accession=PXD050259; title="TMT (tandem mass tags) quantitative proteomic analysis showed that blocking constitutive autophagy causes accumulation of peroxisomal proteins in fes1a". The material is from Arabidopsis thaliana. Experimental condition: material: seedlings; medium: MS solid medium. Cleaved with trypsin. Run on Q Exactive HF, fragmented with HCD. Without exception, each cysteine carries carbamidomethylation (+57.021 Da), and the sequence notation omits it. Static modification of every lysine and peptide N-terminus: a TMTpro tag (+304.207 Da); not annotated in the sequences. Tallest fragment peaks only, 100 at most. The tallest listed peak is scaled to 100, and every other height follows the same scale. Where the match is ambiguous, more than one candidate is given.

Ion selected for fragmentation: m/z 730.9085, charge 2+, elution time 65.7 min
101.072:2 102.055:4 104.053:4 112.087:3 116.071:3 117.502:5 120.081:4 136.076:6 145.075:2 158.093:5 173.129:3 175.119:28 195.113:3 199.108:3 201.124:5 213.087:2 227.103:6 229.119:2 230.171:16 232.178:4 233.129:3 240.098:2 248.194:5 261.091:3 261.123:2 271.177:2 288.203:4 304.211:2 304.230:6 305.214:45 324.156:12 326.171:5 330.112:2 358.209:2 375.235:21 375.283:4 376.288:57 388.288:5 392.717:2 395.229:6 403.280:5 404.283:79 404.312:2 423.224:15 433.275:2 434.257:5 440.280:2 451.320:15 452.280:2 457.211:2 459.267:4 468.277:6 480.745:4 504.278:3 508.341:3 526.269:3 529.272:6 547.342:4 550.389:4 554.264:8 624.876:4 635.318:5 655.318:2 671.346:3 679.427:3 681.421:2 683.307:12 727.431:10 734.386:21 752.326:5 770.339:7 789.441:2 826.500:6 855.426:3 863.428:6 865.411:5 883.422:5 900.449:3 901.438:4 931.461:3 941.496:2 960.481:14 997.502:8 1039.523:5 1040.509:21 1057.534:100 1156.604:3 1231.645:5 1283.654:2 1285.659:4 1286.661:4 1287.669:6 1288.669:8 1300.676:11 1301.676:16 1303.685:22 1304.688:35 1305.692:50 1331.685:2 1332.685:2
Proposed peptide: VPPEVMESIR
Estimated probability: 99%
Chemical formula: C58[13C]7H110N14[15N]2O19S
Calculated mass: 1459.8029 Da
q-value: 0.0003
Precursor neutral mass: 1459.802 Da
Interpreted peaks:
102.055  imm. E
104.053  imm. M
112.087  imm. R-NH3
158.093  y1-NH3+
173.129  int(SI-CO)
175.119  y1+
195.113  int(PP)
199.108  int(PE-CO)
201.124  int(SI)
227.103  int(PE)
229.119  int(EV)
261.091  int(ME)
271.177  y2-NH3+
288.203  y2+
305.214  whole tag
324.156  int(PPE)
326.171  int(PEV)
358.209  y3-NH3+
375.235  y3+
376.288  a1+
404.283  b1+
423.224  int(PPEV)
457.211  int(PEVM)
480.745  y8++
504.278  y4+
529.272  y9++
554.264  int(PPEVM)
635.318  y5+
683.307  int(PPEVME)
727.431  b4+
734.386  y6+
826.500  b5+
863.428  y7+
960.481  y8+
1039.523  y9-H2O+
1040.509  y9-NH3+
1057.534  y9+